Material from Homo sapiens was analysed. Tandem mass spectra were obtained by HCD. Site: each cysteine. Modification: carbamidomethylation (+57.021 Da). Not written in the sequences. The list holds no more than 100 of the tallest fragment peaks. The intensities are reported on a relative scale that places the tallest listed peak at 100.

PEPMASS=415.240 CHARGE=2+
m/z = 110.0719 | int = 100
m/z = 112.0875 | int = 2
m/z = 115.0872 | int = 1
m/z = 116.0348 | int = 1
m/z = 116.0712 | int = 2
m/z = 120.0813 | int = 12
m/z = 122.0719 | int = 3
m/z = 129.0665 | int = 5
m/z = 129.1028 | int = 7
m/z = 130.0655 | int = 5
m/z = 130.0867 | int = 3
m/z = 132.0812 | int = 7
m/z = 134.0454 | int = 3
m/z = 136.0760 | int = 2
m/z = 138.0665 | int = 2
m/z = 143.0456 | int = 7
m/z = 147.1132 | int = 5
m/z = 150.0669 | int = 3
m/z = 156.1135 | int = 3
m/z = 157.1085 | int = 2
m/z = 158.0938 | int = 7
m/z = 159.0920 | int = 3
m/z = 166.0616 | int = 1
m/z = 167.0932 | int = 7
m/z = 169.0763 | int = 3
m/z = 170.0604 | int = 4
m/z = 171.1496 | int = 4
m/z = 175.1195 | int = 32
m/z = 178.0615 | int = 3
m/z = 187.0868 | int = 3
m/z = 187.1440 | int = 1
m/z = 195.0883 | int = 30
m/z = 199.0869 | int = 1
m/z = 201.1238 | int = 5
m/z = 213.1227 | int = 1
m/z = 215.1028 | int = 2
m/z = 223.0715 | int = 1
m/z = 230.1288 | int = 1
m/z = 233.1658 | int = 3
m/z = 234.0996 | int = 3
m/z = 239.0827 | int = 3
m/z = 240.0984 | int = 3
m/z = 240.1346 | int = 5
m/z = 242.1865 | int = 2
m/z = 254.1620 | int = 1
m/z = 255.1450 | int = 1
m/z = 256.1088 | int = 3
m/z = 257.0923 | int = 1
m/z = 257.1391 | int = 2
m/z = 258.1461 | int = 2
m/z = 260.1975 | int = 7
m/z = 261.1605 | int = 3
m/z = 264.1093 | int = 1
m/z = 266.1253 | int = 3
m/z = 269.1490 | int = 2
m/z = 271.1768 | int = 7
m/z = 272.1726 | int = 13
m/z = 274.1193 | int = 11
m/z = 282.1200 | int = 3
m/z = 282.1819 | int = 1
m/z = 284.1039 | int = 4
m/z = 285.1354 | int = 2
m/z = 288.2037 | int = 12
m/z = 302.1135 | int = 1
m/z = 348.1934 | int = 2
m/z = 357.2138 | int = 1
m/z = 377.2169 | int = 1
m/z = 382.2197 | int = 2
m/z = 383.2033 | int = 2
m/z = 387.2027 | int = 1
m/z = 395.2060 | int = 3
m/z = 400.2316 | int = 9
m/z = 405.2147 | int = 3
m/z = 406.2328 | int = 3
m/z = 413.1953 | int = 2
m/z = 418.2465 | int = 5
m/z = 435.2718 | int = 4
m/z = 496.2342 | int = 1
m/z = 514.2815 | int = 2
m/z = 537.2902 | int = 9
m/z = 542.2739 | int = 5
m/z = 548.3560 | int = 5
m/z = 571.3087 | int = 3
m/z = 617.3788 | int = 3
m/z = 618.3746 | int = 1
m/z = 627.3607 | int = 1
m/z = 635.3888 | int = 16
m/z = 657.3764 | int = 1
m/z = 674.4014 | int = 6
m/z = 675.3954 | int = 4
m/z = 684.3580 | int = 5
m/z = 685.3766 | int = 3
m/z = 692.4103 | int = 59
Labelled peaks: 175.12 is y1; 288.20 is y2; 435.27 is y3; 548.36 is y4; 635.39 is y5; 692.41 is y6; 195.09 is b2; 282.12 is b3; 395.21 is b4; 542.27 is b5; 157.11 is y1-H2O; 158.09 is y1-NH3; 271.18 is y2-NH3; 418.25 is y3-NH3; 617.38 is y5-H2O; 674.40 is y6-H2O; 264.11 is b3-H2O; 167.09 is a2; 514.28 is a5; 406.23 is precursor-H2O²⁺; 201.12 is int SL; 233.17 is int LF-CO; 240.13 is int GSL-H2O; 258.15 is int GSL; 261.16 is int LF; 348.19 is int SLF; 405.21 is int GSLF; 110.07 is imm H; 112.09 is imm R-NH3; 120.08 is imm F
Leading candidate: HGSLFLR (confidence 99%)
Mods: none | Calculated monoisotopic mass: 828.4606 Da | Intensity explained: 63% | Bonds covered: 6 of 6 | Species: Homo sapiens | Measured neutral mass: 828.465 Da | Residues the ladder does not order: none